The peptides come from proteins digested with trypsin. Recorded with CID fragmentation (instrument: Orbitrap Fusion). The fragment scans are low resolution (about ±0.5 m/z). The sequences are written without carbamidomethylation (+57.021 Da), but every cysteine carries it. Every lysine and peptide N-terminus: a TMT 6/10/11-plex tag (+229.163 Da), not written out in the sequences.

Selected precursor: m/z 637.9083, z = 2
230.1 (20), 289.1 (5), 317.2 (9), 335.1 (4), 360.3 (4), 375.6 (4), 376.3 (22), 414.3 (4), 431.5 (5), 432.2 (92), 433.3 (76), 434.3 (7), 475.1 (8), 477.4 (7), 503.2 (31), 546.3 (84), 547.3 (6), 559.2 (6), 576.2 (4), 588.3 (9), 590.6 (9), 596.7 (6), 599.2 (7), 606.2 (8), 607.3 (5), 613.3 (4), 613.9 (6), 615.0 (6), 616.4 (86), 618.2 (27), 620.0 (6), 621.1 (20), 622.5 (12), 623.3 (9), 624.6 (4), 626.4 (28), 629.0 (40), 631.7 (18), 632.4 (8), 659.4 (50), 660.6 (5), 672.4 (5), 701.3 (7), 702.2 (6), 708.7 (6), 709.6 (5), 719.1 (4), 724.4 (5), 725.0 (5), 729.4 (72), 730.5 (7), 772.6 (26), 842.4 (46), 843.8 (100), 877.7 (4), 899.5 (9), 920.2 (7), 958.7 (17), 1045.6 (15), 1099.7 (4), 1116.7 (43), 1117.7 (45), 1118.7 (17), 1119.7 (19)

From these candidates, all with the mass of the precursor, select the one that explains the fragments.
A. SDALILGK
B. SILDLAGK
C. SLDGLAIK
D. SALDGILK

It's A: SDALILGK.

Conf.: 0.99
Identified fragments: a1 = 289.1 | b1 = 317.2 | y1 = 376.3 | b2-H2O = 414.3 | b2 = 432.2 | b3 = 503.2 | y3 = 546.3 | y3 isotope = 547.3 | a4 = 588.3 | b4 = 616.4 | precursor-H2O^2 = 629.0 | y4 = 659.4 | b5 = 729.4 | b5 isotope = 730.5 | y5 = 772.6 | b6 = 842.4 | y6 = 843.8 | b7 = 899.5 | y7 = 958.7